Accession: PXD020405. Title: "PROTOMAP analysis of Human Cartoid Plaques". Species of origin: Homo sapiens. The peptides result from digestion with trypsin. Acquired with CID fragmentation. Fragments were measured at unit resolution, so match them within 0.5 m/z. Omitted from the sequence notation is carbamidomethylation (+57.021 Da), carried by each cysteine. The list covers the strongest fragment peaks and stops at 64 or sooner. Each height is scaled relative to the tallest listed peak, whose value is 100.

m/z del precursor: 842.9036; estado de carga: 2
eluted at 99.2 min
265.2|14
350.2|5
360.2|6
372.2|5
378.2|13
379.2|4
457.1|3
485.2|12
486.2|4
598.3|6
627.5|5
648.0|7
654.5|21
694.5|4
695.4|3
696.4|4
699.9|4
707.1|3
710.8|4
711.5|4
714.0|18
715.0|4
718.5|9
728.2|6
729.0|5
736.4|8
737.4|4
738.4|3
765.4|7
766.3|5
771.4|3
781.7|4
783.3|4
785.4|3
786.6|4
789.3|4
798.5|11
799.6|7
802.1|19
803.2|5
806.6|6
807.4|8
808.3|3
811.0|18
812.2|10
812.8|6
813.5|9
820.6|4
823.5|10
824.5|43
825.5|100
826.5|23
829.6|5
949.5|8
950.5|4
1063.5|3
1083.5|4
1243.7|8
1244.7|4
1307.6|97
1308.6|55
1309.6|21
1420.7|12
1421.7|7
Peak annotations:
ion	m/z
y11	1307.6
y11+i	1308.6
y11(2+)	654.5
b2	265.2
b3	378.2
y12	1420.7
b6-H2O	718.5
y8	949.5
b6	736.4
y12+i	1421.7
b3-H2O	360.2
a3	350.2
y8+i	950.5
b3+i	379.2
b6+i	737.4
y6	738.4
y9	1063.5
Matches:
- (+27.99)-HVIPM(+15.99)NPNTDDLFK (0.35)
- something unlisted (0.65)